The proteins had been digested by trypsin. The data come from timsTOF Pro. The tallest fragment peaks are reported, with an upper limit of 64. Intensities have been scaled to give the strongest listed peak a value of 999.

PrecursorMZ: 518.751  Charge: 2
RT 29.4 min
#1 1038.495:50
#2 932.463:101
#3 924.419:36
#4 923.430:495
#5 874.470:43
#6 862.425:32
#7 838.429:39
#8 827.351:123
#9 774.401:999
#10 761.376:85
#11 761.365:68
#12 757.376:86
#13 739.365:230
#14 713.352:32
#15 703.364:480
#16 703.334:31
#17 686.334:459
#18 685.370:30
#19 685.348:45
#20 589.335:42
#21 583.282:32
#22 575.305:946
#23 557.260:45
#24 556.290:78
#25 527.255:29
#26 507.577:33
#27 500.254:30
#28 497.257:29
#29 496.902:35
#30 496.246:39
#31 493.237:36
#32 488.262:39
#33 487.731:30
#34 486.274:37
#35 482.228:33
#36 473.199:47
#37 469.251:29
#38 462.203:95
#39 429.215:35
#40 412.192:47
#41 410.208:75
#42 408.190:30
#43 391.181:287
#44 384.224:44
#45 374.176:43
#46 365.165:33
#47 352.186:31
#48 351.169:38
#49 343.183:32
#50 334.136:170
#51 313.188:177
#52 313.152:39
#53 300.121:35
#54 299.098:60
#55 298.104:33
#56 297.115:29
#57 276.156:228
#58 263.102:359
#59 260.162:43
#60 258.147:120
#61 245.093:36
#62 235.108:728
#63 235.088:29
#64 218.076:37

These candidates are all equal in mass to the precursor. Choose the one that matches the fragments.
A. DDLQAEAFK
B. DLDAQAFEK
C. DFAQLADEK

C (DFAQLADEK).

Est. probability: 99%
Fragment matches:
* 235.108 = a2
* 245.093 = b2-H2O
* 258.147 = y2-H2O
* 263.102 = b2
* 276.156 = y2
* 313.188 = int(AQL)
* 343.183 = y6-H2O^2
* 352.186 = y6^2
* 384.224 = int(AQLA)
* 391.181 = y3
* 462.203 = b4
* 575.305 = y5
* 685.348 = y6-H2O
* 686.334 = y6-NH3
* 703.364 = y6
* 757.376 = y7-NH3
* 774.401 = y7